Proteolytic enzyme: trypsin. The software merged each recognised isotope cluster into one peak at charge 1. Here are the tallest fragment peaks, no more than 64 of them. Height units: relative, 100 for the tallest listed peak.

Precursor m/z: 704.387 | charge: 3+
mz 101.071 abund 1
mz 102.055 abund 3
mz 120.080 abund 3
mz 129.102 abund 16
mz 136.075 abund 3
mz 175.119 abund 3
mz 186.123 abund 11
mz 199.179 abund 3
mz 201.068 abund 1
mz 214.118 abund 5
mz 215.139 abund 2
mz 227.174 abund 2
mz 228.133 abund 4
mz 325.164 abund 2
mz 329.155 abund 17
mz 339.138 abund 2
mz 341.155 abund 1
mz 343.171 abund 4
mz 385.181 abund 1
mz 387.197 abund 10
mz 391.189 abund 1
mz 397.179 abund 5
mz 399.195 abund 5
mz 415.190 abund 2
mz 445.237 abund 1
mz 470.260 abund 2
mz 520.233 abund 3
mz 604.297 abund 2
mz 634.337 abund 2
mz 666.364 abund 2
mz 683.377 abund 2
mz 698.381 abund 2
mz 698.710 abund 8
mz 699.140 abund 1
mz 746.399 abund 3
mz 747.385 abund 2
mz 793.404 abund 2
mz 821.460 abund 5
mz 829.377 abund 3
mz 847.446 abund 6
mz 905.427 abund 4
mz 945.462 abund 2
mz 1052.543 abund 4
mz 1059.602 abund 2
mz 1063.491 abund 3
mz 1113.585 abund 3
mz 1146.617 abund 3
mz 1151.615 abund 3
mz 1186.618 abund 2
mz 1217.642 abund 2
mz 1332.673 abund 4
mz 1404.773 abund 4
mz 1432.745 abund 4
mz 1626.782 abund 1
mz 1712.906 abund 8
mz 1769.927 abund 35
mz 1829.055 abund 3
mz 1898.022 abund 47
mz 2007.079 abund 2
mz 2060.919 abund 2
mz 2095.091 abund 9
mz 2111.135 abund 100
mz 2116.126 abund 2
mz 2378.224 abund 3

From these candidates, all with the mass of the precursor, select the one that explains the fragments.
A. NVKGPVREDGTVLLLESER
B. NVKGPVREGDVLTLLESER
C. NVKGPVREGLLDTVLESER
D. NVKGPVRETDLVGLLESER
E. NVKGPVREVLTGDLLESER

B. Matched b and y ions by option: 11 for A, 13 for B, 7 for C, 9 for D and 9 for E.

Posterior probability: 99%
Peaks accounted for:
y1 175.119
y3 391.189
y4 520.233
y6 746.399
y7 847.446
y9 1059.602
y15 1712.906
y16 1769.927
y17 1898.022
y18+++ 666.364
b2 214.118
b10 1052.543
b11 1151.615
b13++ 683.377
a2 186.123
p-H2O+++ 698.381
p-NH3+++ 698.710
p 2111.135
int(REG) 343.171
immonium E 102.055